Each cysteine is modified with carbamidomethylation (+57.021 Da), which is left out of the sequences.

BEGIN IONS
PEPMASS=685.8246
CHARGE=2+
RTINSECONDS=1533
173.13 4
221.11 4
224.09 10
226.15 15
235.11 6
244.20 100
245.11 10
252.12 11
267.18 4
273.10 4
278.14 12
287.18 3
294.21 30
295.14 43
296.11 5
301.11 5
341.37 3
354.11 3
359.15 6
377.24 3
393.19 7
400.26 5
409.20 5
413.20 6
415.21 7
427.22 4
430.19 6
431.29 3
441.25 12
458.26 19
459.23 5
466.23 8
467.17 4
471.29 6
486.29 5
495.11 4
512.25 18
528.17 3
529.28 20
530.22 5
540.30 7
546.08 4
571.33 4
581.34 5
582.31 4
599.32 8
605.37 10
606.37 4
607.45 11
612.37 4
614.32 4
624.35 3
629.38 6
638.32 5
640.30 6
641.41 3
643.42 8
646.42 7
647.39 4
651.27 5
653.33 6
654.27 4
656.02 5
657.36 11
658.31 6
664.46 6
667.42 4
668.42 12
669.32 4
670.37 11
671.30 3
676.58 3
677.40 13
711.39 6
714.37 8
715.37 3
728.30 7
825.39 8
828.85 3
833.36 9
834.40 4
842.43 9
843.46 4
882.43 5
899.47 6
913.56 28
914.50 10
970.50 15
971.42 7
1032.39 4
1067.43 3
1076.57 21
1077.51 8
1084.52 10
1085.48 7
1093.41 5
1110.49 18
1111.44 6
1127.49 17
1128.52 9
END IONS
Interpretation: [Carbamyl]-NHYAQANGIDPK
Conf.: 70%
Also possible: none in contention
Measured neutral mass: 1369.635 Da
Fragment assignments: 226.15: y2-H2O, 244.20: y2, 267.18: a2, 278.14: b2-NH3, 295.14: b2, 359.15: y3, 430.19: a3, 441.25: b3-NH3, 458.26: b3, 459.23: b3 M+1, 512.25: b4-NH3 or y5-NH3, 529.28: b4 or y5, 607.45: y11²⁺, 629.38: a5, 640.30: b5-NH3, 643.42: y6, 657.36: b5, 658.31: b5 M+1, 711.39: b6-NH3, 714.37: y7, 715.37: y7 M+1, 728.30: b6, 842.43: y8 or b7, 882.43: b8-NH3, 899.47: b8, 913.56: y9, 914.50: y9 M+1, 1076.57: y10, 1077.51: y10 M+1, 1110.49: b10-NH3, 1111.44: b10-NH3 M+1, 1127.49: b10, 1128.52: b10 M+1

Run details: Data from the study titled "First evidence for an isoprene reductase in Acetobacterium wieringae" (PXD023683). Sample conditions: organism: enrichment culture (Acetobacterium wieringae and Comamonas sp.); material: cells; medium: H2/bicarbonate minimal medium; treatment: isoprene; time: 10 days. The protein sample was treated with trypsin for digestion. Acquisition details: instrument Orbitrap Fusion Lumos, fragmentation HCD. Fragment tolerance: 0.5 m/z.